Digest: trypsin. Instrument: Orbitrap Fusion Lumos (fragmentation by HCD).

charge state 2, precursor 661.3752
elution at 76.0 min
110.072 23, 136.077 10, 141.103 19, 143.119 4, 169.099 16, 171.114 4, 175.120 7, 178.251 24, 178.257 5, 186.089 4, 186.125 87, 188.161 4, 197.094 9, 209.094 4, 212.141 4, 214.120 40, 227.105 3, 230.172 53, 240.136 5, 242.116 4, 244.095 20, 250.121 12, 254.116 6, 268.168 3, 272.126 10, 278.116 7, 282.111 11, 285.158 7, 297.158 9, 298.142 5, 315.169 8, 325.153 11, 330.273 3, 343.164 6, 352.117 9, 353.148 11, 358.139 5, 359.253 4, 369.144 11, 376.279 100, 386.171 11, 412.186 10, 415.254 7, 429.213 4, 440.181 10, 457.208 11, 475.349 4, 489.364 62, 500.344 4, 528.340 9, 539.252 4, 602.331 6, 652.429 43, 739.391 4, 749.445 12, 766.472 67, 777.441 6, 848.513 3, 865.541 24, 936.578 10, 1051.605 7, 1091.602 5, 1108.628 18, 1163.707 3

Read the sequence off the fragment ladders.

Precursor m/z 661.3752 at 2+ works out to 1320.736 Da neutral mass.

We read the y series from the C-terminus, starting from water plus a proton (19.018):
y1 376.279: +357.261 = K(+229.16)
y2 489.364: +113.085 = L/I
y3 652.429: +163.065 = Y
y4 766.472: +114.043 = N
y5 865.541: +99.069 = V
y6 936.578: +71.037 = A
y7 1051.605: +115.027 = D
y8 1108.628: +57.023 = G
From the final y ion to the full peptide (MH+): 213.12 = possibly G + R, or N + V

Start at 1.007 (a proton) and follow the b series from the N-terminus:
b2 214.120: +213.113 = possibly G + R, or N + V
b4 386.171: +172.051 = possibly D + G
b5 457.208: +71.037 = A

The steps fix [gap 213.113]GDAVNYLK(tmt), where a mass stands for residues that they leave open. Leu and Ile weigh the same, so both are written L.

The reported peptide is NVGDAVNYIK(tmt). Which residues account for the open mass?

Gap 213.113 -> NV (213.111)
Calculated mass 1320.724 Da; observed 1320.736 Da.

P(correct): 0.99
Assigned peaks:
mz,ion
136.077,immonium Y
143.119,internal AV-CO
171.114,internal AV
186.125,a2
197.094,b2-NH3
214.120,b2
230.172,intact tag
244.095,internal GDA
250.121,internal NY-CO
254.116,b3-NH3
272.126,internal VGD
278.116,internal NY
285.158,internal AVN
343.164,internal VGDA
359.253,y1-NH3
369.144,b4-NH3
376.279,y1
386.171,b4
429.213,a5
440.181,b5-NH3
457.208,b5
489.364,y2
539.252,b6-NH3
652.429,y3
749.445,y4-NH3
766.472,y4
848.513,y5-NH3
865.541,y5
936.578,y6
1051.605,y7
1091.602,y8-NH3
1108.628,y8